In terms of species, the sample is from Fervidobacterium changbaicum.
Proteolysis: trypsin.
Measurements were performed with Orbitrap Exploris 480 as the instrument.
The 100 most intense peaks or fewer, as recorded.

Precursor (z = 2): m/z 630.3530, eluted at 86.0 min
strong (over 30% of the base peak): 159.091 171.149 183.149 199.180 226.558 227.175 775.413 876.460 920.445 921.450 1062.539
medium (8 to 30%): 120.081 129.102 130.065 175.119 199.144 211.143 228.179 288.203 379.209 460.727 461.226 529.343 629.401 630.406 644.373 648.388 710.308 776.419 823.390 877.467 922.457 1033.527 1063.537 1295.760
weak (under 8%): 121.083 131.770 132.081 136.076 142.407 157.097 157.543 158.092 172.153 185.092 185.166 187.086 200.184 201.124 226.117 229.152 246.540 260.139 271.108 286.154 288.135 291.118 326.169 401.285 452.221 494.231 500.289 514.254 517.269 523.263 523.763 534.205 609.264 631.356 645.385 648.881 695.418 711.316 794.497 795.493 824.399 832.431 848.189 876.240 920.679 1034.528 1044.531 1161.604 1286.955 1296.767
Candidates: {"LIIPITDDFGR": "99%"}
PTMs: none | Formula: C58H94N14O17 | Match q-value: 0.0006 | Organism: Fervidobacterium changbaicum
Identified fragments:
* 175.119 = y1
* 379.209 = y3
* 494.231 = y4
* 609.264 = y5
* 710.308 = y6
* 823.390 = y7
* 920.445 = y8
* 460.727 = y8^2+
* 1033.527 = y9
* 517.269 = y9^2+
* 227.175 = b2
* 158.092 = y1-NH3
* 199.180 = a2
* 120.081 = imm(F)
* 121.083 = imm(F) isotope
* 200.184 = a2 isotope
* 228.179 = b2 isotope
* 461.226 = y8^2+ isotope
* 711.316 = y6 isotope
* 824.399 = y7 isotope
* 921.450 = y8 isotope
* 922.457 = y8 2nd isotope
* 1034.528 = y9 isotope